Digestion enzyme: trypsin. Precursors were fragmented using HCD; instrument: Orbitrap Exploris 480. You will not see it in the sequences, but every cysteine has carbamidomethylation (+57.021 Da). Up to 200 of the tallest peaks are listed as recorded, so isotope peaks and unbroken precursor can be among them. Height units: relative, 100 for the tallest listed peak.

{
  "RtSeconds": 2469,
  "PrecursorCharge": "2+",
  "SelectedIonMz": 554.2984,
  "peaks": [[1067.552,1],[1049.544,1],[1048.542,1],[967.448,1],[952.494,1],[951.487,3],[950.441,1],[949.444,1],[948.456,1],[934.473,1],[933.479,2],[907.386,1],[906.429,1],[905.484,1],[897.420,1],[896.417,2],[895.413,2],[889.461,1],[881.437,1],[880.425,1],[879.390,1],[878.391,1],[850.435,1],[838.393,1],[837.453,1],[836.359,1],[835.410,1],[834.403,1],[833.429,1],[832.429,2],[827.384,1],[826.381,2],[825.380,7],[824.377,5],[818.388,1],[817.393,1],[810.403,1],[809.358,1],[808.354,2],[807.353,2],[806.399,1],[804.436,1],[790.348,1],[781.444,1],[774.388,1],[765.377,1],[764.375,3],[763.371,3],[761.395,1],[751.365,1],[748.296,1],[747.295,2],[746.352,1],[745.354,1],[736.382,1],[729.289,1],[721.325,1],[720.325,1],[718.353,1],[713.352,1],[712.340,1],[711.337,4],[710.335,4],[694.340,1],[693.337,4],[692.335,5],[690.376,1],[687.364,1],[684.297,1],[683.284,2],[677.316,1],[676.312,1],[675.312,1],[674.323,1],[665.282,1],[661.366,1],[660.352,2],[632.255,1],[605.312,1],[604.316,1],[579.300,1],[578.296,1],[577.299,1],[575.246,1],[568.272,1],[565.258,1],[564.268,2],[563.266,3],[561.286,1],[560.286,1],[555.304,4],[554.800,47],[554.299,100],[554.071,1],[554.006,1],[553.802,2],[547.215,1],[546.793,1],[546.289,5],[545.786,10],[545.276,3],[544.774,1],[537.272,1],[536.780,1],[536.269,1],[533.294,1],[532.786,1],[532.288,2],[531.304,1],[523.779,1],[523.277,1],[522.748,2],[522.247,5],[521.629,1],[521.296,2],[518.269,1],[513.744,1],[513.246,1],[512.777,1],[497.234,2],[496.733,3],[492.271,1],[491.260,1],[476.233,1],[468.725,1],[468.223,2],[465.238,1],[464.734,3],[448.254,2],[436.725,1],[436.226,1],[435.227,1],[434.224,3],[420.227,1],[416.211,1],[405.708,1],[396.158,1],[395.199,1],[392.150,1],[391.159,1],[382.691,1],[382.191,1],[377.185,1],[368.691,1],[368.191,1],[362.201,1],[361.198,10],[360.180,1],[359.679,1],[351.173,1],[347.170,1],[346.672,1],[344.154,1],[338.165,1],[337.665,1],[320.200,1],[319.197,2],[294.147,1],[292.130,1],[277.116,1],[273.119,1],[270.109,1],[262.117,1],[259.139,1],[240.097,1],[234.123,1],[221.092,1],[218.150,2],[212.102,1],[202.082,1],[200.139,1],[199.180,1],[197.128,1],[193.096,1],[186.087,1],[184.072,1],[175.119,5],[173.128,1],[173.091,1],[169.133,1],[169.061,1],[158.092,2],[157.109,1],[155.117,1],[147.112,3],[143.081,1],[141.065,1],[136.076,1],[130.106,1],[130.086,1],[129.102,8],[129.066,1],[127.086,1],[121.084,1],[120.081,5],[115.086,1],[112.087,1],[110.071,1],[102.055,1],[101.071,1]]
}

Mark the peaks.
102.055 [imm(E)] | 112.087 [imm(R-17)] | 120.081 [imm(F)] | 121.084 [imm(F) 13C] | 157.109 [y1-18] | 158.092 [y1-17] | 175.119 [y1] | 259.139 [y2-17] | 448.254 [y4] | 531.304 [b4] | 545.786 [precursor-17^2] | 546.289 [precursor-17^2 13C] | 546.793 [precursor-17^2 13C2] | 554.299 [precursor^2] | 554.800 [precursor^2 13C] | 555.304 [precursor^2 13C2] | 577.299 [y5] | 660.352 [b5] | 690.376 [y6] | 761.395 [b6] | 804.436 [a7] | 832.429 [b7] | 833.429 [b7 13C] | 837.453 [y7] | 905.484 [a8] | 933.479 [b8] | 951.487 [y8] | 952.494 [y8 13C]

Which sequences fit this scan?
RNFIETATR, probability 0.99
Further peaks fit a co-eluting peptide: AKGYASNAANFEDTAK [z=3] - 147.112 [y1] | 200.139 [b2] | 218.150 [y2] | 319.197 [y3] | 420.227 [b4] | 434.224 [y4] | 491.260 [b5] | 563.266 [y5] | 578.296 [b6] | 692.335 [b7] | 710.335 [y6] | 763.371 [b8] | 824.377 [y7] | 895.413 [y8] | 948.456 [b10]